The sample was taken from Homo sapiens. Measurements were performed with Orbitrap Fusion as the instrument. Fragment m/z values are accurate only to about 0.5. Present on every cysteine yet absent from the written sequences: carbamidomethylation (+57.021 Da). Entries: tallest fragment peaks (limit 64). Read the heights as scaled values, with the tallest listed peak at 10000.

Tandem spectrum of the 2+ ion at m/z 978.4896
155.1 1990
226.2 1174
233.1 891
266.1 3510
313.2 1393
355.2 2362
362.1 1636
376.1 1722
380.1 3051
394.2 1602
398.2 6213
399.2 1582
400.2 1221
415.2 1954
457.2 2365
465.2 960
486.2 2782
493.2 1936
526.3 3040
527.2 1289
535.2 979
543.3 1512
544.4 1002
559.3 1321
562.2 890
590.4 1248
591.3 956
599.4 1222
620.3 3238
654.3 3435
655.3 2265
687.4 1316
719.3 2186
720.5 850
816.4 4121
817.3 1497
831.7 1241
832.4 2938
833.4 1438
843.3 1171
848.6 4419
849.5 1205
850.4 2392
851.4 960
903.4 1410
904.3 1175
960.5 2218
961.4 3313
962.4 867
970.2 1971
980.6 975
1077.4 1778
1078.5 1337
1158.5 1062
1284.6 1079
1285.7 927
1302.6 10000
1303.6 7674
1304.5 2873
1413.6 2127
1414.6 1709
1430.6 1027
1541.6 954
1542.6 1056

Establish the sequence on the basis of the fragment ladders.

Converting the precursor at m/z 978.4896 (2+) to neutral mass gives 1954.965 Da.

From the C-terminus, the y series, with water plus one proton (19.018) as its origin:
y(n) 155.1: +136.1 = an unread stretch
y(n) 226.2: +71.1 = A
y(n) 313.2: +87.0 = S
y(n) 400.2: +87.0 = S
y(n) 457.2: +57.0 = G
y(n) 620.3: +163.1 = Y
y(n) 719.3: +99.0 = V
y(n) 816.4: +97.1 = P
y(n) 903.4: +87.0 = S
y(n) 1077.4: +174.0 = tentatively S + S
y(n) 1302.6: +225.2 = possibly K/Q + P (order not shown)
y(n) 1430.6: +128.0 = K/Q
End of the y ladder to MH+: 525.4 = an unread stretch

The b series goes from the N-terminus, and its starting value is a proton (1.007):
b(n) 398.2: +397.2 = an unread stretch
b(n) 526.3: +128.1 = K/Q
b(n) 654.3: +128.0 = K/Q

Sequence with mass gaps: (397.2 Da)(K/Q)(K/Q)(225.2 Da)(174.0 Da)SPVYGSSA(136.1 Da).

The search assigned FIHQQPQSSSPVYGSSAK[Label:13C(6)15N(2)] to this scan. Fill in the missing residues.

- FIH: calculated 397.211, observed 397.2
- PQ: calculated 225.111, observed 225.2
- SS: calculated 174.064, observed 174.0
- K[Label:13C(6)15N(2)]: calculated 136.109, observed 136.1
Peptide mass: 1954.963 Da (calculated).

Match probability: 99%
Matched peaks: 155.1 y1, 226.2 y2, 233.1 a2, 313.2 y3, 380.1 b3-H2O, 398.2 b3, 399.2 b3 iso1, 400.2 y4, 457.2 y5, 526.3 b4, 527.2 b4 iso1, 620.3 y6, 654.3 b5, 719.3 y7, 720.5 y7 iso1, 816.4 y8, 817.3 y8 iso1, 848.6 y16^2+, 903.4 y9, 1077.4 y11, 1078.5 y11 iso1, 1284.6 y13-H2O, 1285.7 y13-H2O iso1, 1302.6 y13, 1303.6 y13 iso1, 1430.6 y14